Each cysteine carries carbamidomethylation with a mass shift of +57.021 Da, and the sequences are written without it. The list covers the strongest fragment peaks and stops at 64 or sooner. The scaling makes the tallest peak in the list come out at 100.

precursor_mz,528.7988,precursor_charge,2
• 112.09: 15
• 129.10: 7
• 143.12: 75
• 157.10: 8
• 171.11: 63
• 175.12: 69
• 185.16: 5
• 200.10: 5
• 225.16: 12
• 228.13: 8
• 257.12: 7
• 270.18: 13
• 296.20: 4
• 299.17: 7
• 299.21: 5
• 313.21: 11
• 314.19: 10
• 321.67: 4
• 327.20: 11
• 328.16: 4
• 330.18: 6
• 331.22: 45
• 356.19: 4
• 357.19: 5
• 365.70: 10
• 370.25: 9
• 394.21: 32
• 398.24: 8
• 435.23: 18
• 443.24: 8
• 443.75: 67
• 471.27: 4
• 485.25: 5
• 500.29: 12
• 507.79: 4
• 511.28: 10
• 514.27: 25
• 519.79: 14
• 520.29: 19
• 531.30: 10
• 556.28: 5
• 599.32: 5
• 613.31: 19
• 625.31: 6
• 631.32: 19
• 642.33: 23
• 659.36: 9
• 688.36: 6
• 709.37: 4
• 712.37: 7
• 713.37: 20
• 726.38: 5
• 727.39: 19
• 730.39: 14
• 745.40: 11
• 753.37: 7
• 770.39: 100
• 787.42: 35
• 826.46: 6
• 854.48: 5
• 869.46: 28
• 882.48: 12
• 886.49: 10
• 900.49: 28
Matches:
  GLVGAQAERR [0.99]
Modifications: none; Error: -0.5 ppm; Share of listed intensity explained: 82%; Bond coverage: 8 of 9; Measured neutral mass: 1055.583 Da
Annotation:
• 112.09: 15 immonium R-NH3
• 129.10: 7 int VG-CO
• 143.12: 75 a2
• 157.10: 8 int VG
• 171.11: 63 b2
• 175.12: 69 y1
• 185.16: 5 unassigned
• 200.10: 5 int AQ
• 225.16: 12 unassigned
• 228.13: 8 int VGA
• 257.12: 7 int GAQ
• 270.18: 13 b3
• 296.20: 4 unassigned
• 299.17: 7 unassigned
• 299.21: 5 a4
• 313.21: 11 y2-H2O
• 314.19: 10 y2-NH3
• 321.67: 4 y5-NH3^2
• 327.20: 11 b4
• 328.16: 4 int GAQA
• 330.18: 6 y5^2
• 331.22: 45 y2
• 356.19: 4 int VGAQ
• 357.19: 5 y6-NH3^2
• 365.70: 10 y6^2
• 370.25: 9 a5
• 394.21: 32 y7^2
• 398.24: 8 b5
• 435.23: 18 y8-NH3^2
• 443.24: 8 y3-NH3
• 443.75: 67 y8^2
• 471.27: 4 unassigned
• 485.25: 5 int QAER
• 500.29: 12 y9^2
• 507.79: 4 unassigned
• 511.28: 10 unassigned
• 514.27: 25 y4-NH3
• 519.79: 14 p-H2O^2
• 520.29: 19 p-NH3^2
• 531.30: 10 y4
• 556.28: 5 unassigned
• 599.32: 5 unassigned
• 613.31: 19 unassigned
• 625.31: 6 unassigned
• 631.32: 19 unassigned
• 642.33: 23 y5-NH3
• 659.36: 9 y5
• 688.36: 6 unassigned
• 709.37: 4 unassigned
• 712.37: 7 unassigned
• 713.37: 20 y6-NH3
• 726.38: 5 b8
• 727.39: 19 unassigned
• 730.39: 14 y6
• 745.40: 11 unassigned
• 753.37: 7 unassigned
• 770.39: 100 y7-NH3
• 787.42: 35 y7
• 826.46: 6 unassigned
• 854.48: 5 a9
• 869.46: 28 y8-NH3
• 882.48: 12 b9
• 886.49: 10 y8
• 900.49: 28 unassigned

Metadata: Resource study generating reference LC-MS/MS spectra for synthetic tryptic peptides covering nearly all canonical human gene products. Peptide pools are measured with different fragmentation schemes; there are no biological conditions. Sample details: run type: standard. Fragmentation method: HCD. The sample consists of synthetic peptides.